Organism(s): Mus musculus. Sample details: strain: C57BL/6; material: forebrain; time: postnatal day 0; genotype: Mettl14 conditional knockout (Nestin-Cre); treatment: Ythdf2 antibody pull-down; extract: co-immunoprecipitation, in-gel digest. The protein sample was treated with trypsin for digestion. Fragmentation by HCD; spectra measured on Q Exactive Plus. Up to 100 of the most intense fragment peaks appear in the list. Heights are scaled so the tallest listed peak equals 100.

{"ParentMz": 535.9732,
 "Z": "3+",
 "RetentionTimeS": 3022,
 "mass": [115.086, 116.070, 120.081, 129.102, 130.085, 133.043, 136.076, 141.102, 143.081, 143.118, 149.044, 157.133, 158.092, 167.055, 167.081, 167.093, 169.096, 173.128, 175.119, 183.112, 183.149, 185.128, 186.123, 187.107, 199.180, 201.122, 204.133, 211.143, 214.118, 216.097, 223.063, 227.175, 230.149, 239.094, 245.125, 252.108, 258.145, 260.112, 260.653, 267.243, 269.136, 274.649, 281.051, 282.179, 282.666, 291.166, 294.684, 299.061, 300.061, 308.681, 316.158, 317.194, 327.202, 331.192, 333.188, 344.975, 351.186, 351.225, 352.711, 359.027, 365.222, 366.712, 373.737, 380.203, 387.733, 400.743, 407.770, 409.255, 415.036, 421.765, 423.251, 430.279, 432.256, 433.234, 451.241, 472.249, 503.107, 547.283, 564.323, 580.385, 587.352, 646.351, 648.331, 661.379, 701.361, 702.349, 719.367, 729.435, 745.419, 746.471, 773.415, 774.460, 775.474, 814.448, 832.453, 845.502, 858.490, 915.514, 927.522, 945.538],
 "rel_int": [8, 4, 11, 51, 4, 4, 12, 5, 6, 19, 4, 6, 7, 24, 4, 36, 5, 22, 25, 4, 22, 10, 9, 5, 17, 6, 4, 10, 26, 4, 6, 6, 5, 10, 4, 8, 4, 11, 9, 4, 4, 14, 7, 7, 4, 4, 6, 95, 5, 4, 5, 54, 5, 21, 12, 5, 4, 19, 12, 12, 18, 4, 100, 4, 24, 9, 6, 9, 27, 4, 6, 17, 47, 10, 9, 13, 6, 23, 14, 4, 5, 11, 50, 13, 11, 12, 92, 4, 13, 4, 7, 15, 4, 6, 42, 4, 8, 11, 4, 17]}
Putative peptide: H(+57.02)GKAPILIATDVASR
Confidence: speculative
Competing matches: (+57.02)-HGKAPILIATDVASR [speculative]
Localization is not certain.
Observed mass: 1604.898 Da
Marked peaks (first sequence): {"719.367": "y7", "648.331": "y6", "432.256": "y4", "832.453": "y8", "167.093": "a1", "175.119": "y1", "387.733": "b7^2", "547.283": "y5", "331.192": "b6^2", "945.538": "y9", "774.460": "b7", "274.649": "b5^2", "661.379": "b6", "333.188": "y3", "701.361": "y7-H2O", "433.234": "b4-H2O", "451.241": "b4", "252.108": "b2", "282.179": "int. API", "158.092": "y1-NH3", "316.158": "y3-NH3", "258.145": "int. VAS", "245.125": "y2-NH3", "380.203": "b3", "927.522": "y9-H2O", "746.471": "a7"}